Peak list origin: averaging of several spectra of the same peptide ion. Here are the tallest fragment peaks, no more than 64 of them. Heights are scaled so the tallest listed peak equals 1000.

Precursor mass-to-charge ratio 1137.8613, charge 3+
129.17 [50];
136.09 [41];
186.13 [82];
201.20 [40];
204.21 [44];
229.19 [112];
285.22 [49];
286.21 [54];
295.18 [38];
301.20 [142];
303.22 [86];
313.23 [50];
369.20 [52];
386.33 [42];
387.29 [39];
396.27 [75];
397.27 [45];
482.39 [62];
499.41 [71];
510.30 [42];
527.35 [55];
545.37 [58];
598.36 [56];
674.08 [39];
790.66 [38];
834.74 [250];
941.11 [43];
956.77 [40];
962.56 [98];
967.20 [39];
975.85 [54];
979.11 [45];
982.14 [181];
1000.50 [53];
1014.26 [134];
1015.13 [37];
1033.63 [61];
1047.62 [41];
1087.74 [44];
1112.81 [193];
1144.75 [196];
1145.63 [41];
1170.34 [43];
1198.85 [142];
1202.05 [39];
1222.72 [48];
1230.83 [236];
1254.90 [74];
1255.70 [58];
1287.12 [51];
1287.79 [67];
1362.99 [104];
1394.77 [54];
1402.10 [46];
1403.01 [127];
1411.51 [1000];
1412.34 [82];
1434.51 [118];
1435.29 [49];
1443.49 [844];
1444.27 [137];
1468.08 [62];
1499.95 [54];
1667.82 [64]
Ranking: {"LDGQIPSQLGDNFPM(ox)DSFSGNSGLC(cam)GRPVSSR": "90%"}
PTMs: oxidation on M15 and carbamidomethylation on C25; Elemental formula: C142H223N43O51S2; Intensity explained: 41%
Peak labels:
y27++ 1443.49
y16++ 834.74
y23++ 1230.83
y21++ 1144.75
y19++ 1014.26
b27++ or y27-H2O++ 1434.51
b2 229.19
y27+++ 962.56
b4-H2O 396.27
y16 1667.82
b19++ 1033.63
y5 545.37
b3 286.21
y28++ 1499.95
y26++ 1394.77
y24++ 1287.12
y20++ 1087.74
b5-NH3 510.30
a2 201.20
y13++ 674.08
y22++ 1202.05

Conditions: Source organism: Zea mays. Fragmentation type: HCD. Low-resolution MS/MS; allow 0.5 m/z on fragment masses.